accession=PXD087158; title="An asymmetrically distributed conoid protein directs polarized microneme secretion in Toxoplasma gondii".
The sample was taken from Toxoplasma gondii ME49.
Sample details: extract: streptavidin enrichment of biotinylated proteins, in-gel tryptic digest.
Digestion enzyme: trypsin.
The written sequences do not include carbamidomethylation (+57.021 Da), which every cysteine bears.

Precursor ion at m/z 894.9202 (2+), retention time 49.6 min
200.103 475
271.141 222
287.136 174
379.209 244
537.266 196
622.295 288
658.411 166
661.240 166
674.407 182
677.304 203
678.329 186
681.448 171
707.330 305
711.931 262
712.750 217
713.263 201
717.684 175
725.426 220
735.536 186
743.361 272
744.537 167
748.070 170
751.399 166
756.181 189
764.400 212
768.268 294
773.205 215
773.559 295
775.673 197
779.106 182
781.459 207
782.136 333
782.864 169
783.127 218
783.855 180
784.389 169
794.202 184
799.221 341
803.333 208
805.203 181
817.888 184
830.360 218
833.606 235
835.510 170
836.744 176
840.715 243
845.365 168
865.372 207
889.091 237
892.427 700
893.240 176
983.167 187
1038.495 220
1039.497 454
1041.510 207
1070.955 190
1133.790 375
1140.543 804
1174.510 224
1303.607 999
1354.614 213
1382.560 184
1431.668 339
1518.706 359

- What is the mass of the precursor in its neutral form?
  1787.826 Da, calculated as (m/z − 1.00728) × 2.

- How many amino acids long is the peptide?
  Peptide length = 17 residues.

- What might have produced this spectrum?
  AGAASQYTFGNVNEFGR
Est. probability: 99%

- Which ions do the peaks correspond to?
  200.103 = b3; 271.141 = b4; 287.136 = int. ASQ; 379.209 = y3; 622.295 = y5; 707.330 = y12-H2O(2+); 892.427 = y8; 1039.497 = y9; 1140.543 = y10; 1303.607 = y11; 1431.668 = y12; 1518.706 = y13

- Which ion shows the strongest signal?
  The signal at m/z 1303.607 is annotated y11: the last 11 residues (YTFGNVNEFGR), charge 1+.

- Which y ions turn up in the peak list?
  y3, y5, y8, y9, y10, y11, y12 and y13.

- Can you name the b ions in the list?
  b3 and b4.